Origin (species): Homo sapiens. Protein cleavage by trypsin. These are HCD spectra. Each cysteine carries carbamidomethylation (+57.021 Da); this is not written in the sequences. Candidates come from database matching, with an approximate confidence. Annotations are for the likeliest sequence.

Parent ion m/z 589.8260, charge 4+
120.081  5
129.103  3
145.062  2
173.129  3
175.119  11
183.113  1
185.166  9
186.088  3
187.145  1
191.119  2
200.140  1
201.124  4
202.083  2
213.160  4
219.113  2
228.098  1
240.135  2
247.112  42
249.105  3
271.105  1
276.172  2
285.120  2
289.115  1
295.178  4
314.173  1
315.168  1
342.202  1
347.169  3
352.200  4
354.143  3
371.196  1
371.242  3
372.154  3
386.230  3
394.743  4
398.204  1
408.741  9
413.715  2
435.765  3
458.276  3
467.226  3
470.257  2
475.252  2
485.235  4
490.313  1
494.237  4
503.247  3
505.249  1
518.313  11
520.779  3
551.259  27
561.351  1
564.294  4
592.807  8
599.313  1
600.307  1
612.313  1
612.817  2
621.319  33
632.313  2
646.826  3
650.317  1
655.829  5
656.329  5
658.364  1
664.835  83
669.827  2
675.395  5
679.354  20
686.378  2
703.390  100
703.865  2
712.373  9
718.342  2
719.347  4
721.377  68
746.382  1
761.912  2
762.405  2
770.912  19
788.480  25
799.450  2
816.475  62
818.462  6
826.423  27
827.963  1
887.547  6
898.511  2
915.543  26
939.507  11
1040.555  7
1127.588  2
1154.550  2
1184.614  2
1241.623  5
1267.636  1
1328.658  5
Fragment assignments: 120.081 is Imm-F, 145.062 is internal SG, 173.129 is internal LS-28, 175.119 is y1, 183.113 is internal LS-18, 185.166 is internal IV-28, 186.088 is internal AN, 191.119 is internal FA-28, 201.124 is internal LS, 202.083 is internal SGG, 213.160 is internal IV, 219.113 is internal FA, 276.172 is internal FK, 289.115 is internal SGGS, 295.178 is b5^2, 315.168 is internal LSGG, 347.169 is y3, 352.200 is b6^2, 371.242 is b3, 408.741 is b7^2, 413.715 is y7^2, 458.276 is b8^2, 470.257 is y8^2, 490.313 is a4, 494.237 is y4, 518.313 is b4, 520.779 is y9^2, 551.259 is y5, 564.294 is y10^2, 592.807 is y11^2, 612.313 is y12-18^2, 621.319 is y12^2, 655.829 is y13-18^2, 656.329 is y13-18^2 M+1, 664.835 is y13^2, 675.395 is a6, 679.354 is y6, 703.390 is b6, 712.373 is y14-18^2, 721.377 is y14^2, 761.912 is y15-18^2, 762.405 is y15-17^2, 770.912 is y15^2, 788.480 is a7, 799.450 is b7-17, 816.475 is b7, 826.423 is y7, 887.547 is a8, 898.511 is b8-17, 915.543 is b8, 939.507 is y8, 1040.555 is y9, 1127.588 is y10, 1184.614 is y11, 1241.623 is y12, 1328.658 is y13
Candidate sequences: {"RTLFANIVLSGGSTLFKGFGDR": "very high"}
Calculated monoisotopic mass: 2355.2699 Da
Matched intensity: 84%
Backbone bonds with an ion: 18 of 21
Protein match: Beta-centractin (ACTR1B, P42025)
Location: 292-313
Organism: Homo sapiens
Precursor neutral mass: 2355.275 Da
Stretches of unproven order: R1-L3, G20-D21